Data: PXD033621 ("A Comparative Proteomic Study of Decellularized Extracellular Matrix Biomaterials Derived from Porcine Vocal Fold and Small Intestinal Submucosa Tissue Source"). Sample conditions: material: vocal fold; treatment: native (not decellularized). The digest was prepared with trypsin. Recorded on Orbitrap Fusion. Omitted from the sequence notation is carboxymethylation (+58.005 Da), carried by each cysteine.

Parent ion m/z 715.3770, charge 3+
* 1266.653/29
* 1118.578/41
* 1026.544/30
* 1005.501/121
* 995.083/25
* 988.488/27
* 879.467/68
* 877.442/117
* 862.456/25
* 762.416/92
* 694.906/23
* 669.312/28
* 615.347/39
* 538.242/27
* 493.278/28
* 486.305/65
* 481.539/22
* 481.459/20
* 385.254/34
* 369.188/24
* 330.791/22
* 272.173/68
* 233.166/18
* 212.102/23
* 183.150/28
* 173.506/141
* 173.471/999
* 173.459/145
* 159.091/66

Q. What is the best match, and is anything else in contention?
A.
1. LSWPNAPIFIQDFETLPR, probability 0.99

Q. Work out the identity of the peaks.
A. 272.173 y2 | 385.254 y3 | 486.305 y4 | 615.347 y5 | 762.416 y6 | 877.442 y7 | 1005.501 y8 | 1118.578 y9 | 879.467 b8 | 1026.544 b9 | 369.188 b3-H2O | 862.456 b8-NH3 | 493.278 int. PNAPI | 159.091 immonium W

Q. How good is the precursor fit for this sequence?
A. From the calculated m/z, 715.3774, an error of -0.5 ppm follows.

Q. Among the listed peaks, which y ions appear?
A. y2, y3, y4, y5, y6, y7, y8 and y9.

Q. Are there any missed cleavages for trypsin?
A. It has none.